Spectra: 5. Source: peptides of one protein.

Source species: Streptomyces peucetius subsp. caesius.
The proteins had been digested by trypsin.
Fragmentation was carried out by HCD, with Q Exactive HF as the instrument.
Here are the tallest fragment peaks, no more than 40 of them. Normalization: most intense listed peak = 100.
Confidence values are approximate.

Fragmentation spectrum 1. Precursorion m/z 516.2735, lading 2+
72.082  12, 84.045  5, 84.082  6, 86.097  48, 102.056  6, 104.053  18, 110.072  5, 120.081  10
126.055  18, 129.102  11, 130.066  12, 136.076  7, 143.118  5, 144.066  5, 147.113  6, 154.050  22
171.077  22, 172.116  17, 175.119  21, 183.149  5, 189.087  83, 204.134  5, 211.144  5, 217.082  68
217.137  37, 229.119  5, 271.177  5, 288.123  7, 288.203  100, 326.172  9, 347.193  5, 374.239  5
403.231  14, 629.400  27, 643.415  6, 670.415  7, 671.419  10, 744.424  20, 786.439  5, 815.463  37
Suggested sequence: SEADLLDIR - very high, 99%
Peak identities: {"84.045": "imm(E-H2O)", "86.097": "imm(L/I)", "102.056": "imm(E)", "175.119": "y1", "189.087": "a2", "217.082": "b2", "229.119": "internal DL", "271.177": "y2-NH3", "288.203": "y2", "403.231": "y3", "629.400": "y5", "744.424": "y6", "815.463": "y7"}

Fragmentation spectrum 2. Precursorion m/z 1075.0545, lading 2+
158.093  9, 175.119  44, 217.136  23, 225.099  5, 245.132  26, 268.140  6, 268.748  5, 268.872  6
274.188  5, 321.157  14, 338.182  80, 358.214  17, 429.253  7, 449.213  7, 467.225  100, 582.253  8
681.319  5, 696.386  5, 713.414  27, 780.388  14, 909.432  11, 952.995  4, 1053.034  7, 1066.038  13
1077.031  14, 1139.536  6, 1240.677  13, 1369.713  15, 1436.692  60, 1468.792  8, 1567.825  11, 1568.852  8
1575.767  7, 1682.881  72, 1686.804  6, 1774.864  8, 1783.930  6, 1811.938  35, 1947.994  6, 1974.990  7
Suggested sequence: MLIAQRPSLTEEVVDEYR - very high, 99%
Peak identities: {"158.093": "y1-NH3", "175.119": "y1", "217.136": "a2", "245.132": "b2", "321.157": "y2-NH3", "338.182": "y2", "358.214": "b3", "429.253": "b4", "449.213": "y3-H2O", "467.225": "y3", "582.253": "y4", "681.319": "y5", "696.386": "b6-NH3", "713.414": "b6", "780.388": "y6", "909.432": "y7", "952.995": "y16²⁺", "1066.038": "precursor-H2O²⁺", "1240.677": "b11", "1369.713": "b12", "1436.692": "y12", "1468.792": "b13", "1575.767": "y13-NH3", "1682.881": "b15", "1774.864": "y15-NH3", "1783.930": "a16", "1811.938": "b16", "1974.990": "b17"}

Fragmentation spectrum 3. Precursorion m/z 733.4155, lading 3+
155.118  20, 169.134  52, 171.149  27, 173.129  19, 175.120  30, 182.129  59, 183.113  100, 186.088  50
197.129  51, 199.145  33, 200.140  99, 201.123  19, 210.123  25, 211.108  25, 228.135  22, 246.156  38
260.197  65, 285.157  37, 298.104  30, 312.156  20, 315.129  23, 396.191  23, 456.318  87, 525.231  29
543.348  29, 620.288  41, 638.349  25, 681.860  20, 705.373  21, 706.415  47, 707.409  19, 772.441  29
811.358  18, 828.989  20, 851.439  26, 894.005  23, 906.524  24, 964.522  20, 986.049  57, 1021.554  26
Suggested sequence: QVGQEIGRIPVDSIYSPVLK - very high, 99%
Peak identities: {"169.134": "internal PV-CO", "173.129": "internal SI-CO", "183.113": "internal SI-H2O", "186.088": "internal GQ", "197.129": "internal PV", "200.140": "a2", "201.123": "internal SI", "210.123": "b2-H2O", "211.108": "b2-NH3", "228.135": "b2", "260.197": "y2", "285.157": "b3", "312.156": "internal PVD", "315.129": "internal GQE", "396.191": "b4-NH3", "456.318": "y4", "525.231": "b5-NH3", "543.348": "y5", "681.860": "b13-NH3²⁺", "706.415": "y6", "772.441": "y14²⁺", "828.989": "y15²⁺", "851.439": "b8-NH3", "906.524": "y8", "964.522": "b9-NH3", "986.049": "y18²⁺", "1021.554": "y9"}

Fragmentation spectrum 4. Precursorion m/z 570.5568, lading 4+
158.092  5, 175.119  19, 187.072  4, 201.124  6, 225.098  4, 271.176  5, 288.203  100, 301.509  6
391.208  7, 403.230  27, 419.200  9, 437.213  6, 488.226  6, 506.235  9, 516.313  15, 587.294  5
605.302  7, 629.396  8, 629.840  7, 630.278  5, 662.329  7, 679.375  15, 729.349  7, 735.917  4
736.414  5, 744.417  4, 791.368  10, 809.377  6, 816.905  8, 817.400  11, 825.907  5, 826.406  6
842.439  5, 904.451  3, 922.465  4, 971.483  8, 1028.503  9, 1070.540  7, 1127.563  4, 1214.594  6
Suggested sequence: EGIHSVGELVARSEADLLDIR - very high, 99%
Peak identities: {"158.092": "y1-NH3", "175.119": "y1", "187.072": "b2", "225.098": "internal HS", "271.176": "y2-NH3", "288.203": "y2", "403.230": "y3", "419.200": "b4-H2O", "437.213": "b4", "506.235": "b5-H2O", "516.313": "y4", "605.302": "b6-H2O", "629.396": "y5", "629.840": "y11²⁺", "662.329": "b7-H2O", "679.375": "y12²⁺", "735.917": "y13²⁺", "736.414": "y13²⁺ isotope", "744.417": "y6", "791.368": "b8-H2O", "809.377": "b8", "816.905": "b16-H2O²⁺", "817.400": "b16-NH3²⁺", "825.907": "b16²⁺", "826.406": "b16²⁺ isotope", "904.451": "b9-H2O", "922.465": "b9"}

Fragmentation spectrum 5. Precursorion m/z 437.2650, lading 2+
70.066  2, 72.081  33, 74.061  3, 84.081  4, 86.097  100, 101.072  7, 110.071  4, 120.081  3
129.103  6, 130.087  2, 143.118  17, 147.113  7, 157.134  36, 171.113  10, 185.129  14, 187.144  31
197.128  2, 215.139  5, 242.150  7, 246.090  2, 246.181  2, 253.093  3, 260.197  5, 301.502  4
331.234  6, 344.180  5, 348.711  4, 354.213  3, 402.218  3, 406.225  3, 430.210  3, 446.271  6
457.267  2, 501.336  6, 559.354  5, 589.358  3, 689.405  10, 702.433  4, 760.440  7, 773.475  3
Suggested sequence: LAGMGLALK - very high, 99%
Peak identities: {"84.081": "imm(K-NH3)", "86.097": "imm(L/I)", "129.103": "y1-H2O", "130.087": "y1-NH3", "143.118": "internal GL-CO", "147.113": "y1", "157.134": "a2", "171.113": "internal GL", "185.129": "b2", "242.150": "b3", "246.090": "internal GMG", "260.197": "y2", "331.234": "y3", "402.218": "a5", "430.210": "b5", "501.336": "y5", "689.405": "y7", "760.440": "y8"}

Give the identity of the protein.
DNA-directed RNA polymerase subunit alpha (rpoA, A0ABY6IA33).

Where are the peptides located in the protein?
MLIAQRPSLTEEVVDEYR (1-18), QVGQEIGRIPVDSIYSPVLK (154-173), EGIHSVGELVARSEADLLDIR (267-287), SEADLLDIR (279-287), LAGMGLALK (301-309).

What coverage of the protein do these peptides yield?
68/340 residues (20%).